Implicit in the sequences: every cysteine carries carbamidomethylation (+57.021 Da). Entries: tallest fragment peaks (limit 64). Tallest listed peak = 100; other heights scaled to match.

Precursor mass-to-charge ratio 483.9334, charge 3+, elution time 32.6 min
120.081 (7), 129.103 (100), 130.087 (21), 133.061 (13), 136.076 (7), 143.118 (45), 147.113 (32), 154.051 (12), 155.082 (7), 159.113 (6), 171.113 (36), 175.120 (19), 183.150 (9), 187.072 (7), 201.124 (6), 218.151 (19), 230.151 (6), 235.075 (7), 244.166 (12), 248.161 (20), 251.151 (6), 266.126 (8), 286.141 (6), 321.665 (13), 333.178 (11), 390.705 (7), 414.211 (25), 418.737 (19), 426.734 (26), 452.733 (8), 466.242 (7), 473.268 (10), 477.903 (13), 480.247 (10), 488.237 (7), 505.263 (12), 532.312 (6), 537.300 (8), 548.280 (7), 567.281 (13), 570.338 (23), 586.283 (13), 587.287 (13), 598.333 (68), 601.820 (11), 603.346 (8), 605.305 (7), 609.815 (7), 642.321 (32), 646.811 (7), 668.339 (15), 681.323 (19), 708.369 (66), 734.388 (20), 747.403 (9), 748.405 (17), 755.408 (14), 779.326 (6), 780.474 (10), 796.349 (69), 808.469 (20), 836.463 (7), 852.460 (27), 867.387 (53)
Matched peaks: 147.113 = y(1) +K; 248.161 = y(2) +T; 505.263 = y(4) +QE; 642.321 = y(5) +H; 321.665 = y(5)^2; 755.408 = y(6) +L; 852.460 = y(7) +P; 426.734 = y(7)^2; 414.211 = b(3) +RQE; 598.333 = b(5) +AL; 808.469 = b(7) +PL; 473.268 = b(8)^2 +H; 537.300 = b(9)^2 +Q; 601.820 = b(10)^2 +E; 129.103 = y(1)-H2O; 130.087 = y(1)-NH3; 230.151 = y(2)-H2O; 488.237 = y(4)-NH3; 570.338 = a(5); 780.474 = a(7); 605.305 = int. PLHQE
Best hit: RQEALPLHQETK, very strong
Modified residues: none
Calculated mass: 1448.7736 Da
Error: +3.3 ppm
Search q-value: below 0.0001
From protein: Kinectin (KTN1, Q86UP2)
Residues: 190-201
Neutral mass: 1448.778 Da
Order not shown by the fragments: R1-E3, A4-L5

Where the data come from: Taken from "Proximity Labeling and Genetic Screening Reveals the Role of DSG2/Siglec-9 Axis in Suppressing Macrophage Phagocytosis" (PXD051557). The sample was taken from Homo sapiens. Sample details: strain: A375 melanoma cell line; material: cells; extract: streptavidin enrichment of biotinylated proteins. Digestion: trypsin. The instrument in this experiment was Q Exactive; ions were fragmented by HCD.